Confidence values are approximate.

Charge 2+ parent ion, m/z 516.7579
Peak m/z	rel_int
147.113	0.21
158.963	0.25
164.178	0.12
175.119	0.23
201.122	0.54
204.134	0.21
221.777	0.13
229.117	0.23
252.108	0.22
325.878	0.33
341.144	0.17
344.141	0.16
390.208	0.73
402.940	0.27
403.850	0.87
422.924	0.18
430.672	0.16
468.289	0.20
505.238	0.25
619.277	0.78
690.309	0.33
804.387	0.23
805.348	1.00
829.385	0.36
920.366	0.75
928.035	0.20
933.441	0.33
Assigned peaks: y1 +K = 147.113 | y2 +G = 204.134 | y3 +D(+21.98) = 341.144 | y7 = 804.387 | y8 +E = 933.441 | b2 +VE = 229.117 | b7 = 829.385 | a2 = 201.122
Likeliest peptide: VEQHVVDGK plus a sodium ion in place of a proton (+21.982 Da), site not determined [0.90]
Source protein: RNA-splicing ligase RtcB homolog (Rtcb, Q6AYT3)
Residues: 358-366
Protein's organism: Rattus norvegicus
Precursor neutral mass: 1031.501 Da

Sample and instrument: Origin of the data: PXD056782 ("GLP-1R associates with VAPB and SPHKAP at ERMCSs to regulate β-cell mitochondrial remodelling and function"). Source species: Rattus norvegicus. Sample conditions: material: beta cell line (insulinoma cells); extract: anti-FLAG co-immunoprecipitate, on-bead tryptic digest. Enzyme: trypsin. Instrument: Q Exactive (fragmentation by HCD).